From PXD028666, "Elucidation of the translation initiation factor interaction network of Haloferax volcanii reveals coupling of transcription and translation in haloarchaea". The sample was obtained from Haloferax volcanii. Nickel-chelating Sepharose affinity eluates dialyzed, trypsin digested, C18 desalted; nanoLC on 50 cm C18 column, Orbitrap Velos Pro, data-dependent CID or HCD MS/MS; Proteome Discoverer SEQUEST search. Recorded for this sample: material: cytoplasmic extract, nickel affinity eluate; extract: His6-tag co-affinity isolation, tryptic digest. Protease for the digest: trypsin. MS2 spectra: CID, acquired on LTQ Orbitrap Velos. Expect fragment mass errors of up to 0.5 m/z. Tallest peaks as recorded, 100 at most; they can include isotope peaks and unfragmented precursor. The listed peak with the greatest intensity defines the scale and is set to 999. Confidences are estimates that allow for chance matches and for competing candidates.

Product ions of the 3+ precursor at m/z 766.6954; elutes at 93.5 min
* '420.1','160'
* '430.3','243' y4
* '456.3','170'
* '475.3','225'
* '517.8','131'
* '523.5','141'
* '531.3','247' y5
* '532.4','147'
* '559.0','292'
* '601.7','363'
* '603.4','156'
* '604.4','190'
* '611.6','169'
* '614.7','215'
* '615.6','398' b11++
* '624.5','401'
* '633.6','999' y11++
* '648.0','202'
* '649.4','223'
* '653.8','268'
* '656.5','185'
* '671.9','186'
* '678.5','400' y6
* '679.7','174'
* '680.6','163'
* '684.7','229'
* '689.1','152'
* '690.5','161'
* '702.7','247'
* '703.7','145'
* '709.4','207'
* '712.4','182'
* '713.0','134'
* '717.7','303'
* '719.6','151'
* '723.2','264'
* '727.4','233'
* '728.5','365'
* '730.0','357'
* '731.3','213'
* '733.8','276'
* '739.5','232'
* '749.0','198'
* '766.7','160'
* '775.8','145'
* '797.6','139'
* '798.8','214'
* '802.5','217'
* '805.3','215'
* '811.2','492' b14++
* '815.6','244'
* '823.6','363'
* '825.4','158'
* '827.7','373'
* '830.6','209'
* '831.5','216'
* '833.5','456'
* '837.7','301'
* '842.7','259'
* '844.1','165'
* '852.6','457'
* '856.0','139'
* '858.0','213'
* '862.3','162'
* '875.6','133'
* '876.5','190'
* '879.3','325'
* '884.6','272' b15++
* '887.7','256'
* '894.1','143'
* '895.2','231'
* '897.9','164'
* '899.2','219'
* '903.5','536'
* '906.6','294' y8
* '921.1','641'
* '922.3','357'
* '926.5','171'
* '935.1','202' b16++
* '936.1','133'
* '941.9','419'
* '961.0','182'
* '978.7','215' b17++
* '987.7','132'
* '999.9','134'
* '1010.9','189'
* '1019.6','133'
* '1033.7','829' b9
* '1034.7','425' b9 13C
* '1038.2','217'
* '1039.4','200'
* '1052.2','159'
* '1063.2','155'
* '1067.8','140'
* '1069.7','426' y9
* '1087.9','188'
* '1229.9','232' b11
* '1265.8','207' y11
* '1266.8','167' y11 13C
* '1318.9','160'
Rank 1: GDTDRM(ox)LDLPVYDLM(ox)TSPAR
Estimated confidence: fairly confident
Close rivals: none close
Modifications: oxidation on M6 and oxidation on M15; Molecular formula: C96H156N26O35S2; Theoretical neutral mass: 2297.0668 Da; Mass error: -1.0 ppm; Share of listed intensity explained: 24%